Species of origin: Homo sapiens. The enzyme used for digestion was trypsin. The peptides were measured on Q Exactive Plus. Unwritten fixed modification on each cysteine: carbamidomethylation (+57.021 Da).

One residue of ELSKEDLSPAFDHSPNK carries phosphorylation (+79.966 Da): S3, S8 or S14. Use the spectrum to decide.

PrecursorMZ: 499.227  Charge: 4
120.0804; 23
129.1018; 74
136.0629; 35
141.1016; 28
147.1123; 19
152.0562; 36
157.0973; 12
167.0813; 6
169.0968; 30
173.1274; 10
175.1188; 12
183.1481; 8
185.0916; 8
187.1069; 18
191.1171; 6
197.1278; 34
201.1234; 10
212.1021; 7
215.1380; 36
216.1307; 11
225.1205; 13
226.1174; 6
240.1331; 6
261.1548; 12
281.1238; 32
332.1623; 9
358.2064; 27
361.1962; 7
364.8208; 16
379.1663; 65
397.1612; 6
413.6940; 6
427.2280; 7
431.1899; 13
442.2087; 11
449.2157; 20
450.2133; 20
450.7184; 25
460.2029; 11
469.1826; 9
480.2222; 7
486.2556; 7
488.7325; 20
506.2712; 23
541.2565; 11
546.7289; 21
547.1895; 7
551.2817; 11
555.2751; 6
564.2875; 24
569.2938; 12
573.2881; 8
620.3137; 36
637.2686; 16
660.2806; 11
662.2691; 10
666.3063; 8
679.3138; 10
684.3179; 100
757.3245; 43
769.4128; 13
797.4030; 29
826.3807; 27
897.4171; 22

The modification is located at S14, i.e. ELSKEDLSPAFDHS(+79.97)PNK. Putting the modification on S14 matches y9 3+ at 364.8208, y9 2+ at 546.7289 and y5 at 662.2691; putting it on S8 does not. S14, not S3, is consistent with y9 3+ at 364.8208, y9 2+ at 546.7289 and y5 at 662.2691.

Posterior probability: 99%
Fragment assignments: 120.0804 is imm. F | 129.1018 is y1-H2O | 147.1123 is y1 | 215.1380 is a2 | 225.1205 is b2-H2O | 261.1548 is y2 | 358.2064 is y3 | 364.8208 is y9 3+ | 413.6940 is y7-H3PO4 2+ | 427.2280 is y4-H3PO4 | 431.1899 is PAFD internal | 449.2157 is y8-H3PO4 2+ | 460.2029 is SKED internal | 486.2556 is KEDL internal | 541.2565 is y10-H3PO4 2+ | 546.7289 is y9 2+ | 564.2875 is y5-H3PO4 | 569.2938 is b5-H2O | 662.2691 is y5 | 679.3138 is y6-H3PO4 | 684.3179 is b6-H2O | 797.4030 is b7-H2O | 826.3807 is y7-H3PO4 | 897.4171 is y8-H3PO4